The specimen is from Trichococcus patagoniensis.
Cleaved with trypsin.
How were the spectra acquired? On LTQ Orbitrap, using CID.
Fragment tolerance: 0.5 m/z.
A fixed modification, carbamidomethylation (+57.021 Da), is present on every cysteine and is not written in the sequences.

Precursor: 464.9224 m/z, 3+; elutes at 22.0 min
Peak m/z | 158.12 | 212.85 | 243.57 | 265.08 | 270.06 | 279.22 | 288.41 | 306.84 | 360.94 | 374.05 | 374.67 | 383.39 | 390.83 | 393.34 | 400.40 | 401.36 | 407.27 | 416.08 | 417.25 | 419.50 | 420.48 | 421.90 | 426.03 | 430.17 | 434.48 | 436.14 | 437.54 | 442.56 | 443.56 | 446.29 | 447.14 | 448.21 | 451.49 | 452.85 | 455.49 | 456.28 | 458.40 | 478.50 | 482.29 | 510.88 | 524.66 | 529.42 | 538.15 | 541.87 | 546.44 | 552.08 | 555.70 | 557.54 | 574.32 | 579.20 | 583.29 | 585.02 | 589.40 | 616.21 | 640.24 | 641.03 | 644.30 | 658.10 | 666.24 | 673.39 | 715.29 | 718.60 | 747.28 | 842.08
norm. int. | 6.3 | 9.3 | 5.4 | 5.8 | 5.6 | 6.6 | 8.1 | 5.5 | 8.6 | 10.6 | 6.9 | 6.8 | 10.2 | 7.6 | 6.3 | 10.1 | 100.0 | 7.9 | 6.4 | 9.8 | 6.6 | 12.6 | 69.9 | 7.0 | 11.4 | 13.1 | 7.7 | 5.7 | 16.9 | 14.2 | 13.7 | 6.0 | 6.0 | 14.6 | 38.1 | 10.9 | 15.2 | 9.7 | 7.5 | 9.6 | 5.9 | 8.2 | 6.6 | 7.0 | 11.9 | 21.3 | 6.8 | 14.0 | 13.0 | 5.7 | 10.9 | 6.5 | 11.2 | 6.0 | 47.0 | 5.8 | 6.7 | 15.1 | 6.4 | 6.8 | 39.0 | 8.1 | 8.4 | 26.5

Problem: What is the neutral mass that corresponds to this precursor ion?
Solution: Take the m/z, subtract 1.00728, multiply what remains by 3, and you get 1391.745 Da.

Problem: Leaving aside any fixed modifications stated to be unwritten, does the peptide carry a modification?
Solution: No, there is none to report.

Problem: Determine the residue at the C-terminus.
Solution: R (arginine).

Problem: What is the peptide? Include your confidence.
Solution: {"INKELESYQLR": 0.95}

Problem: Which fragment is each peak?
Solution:
y2: 288.41
y4: 579.20
y5: 666.24
y9 2+: 583.29
y10 2+: 640.24
y1-NH3: 158.12